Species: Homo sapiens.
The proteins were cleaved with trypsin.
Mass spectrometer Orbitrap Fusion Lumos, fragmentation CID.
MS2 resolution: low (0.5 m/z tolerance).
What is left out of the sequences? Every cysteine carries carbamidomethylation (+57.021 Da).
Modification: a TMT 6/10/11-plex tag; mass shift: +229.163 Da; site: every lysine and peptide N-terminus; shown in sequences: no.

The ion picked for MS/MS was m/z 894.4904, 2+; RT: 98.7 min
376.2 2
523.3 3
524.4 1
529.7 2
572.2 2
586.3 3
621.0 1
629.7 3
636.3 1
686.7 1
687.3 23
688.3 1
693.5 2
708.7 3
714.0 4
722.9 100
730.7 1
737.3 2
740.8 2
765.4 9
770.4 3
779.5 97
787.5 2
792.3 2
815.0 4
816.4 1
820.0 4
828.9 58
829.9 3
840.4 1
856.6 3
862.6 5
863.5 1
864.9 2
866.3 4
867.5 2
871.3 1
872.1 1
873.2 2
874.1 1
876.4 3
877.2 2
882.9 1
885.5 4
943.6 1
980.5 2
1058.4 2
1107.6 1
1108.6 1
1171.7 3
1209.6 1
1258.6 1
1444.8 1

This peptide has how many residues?
The peptide has 14 residues.

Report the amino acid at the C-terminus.
That is leucine or isoleucine (L/I).

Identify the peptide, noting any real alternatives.
VNHLYSDLSDALVI (confident)

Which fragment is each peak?
b7++ at 529.7, b8++ at 586.3, b10++ at 687.3, b11++ at 722.9, b12++ at 779.5, b13++ at 828.9, b5 at 856.6, precursor-H2O++ at 885.5, b8 at 1171.7

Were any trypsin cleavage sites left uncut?
It has none.

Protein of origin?
Plastin-2 (LCP1, P13796), residues 413 to 426.

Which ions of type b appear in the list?
b5, b7, b8, b10, b11, b12 and b13.

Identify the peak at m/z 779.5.
The signal at m/z 779.5 is annotated b12++: the first 12 residues (VNHLYSDLSDAL), charge 2+.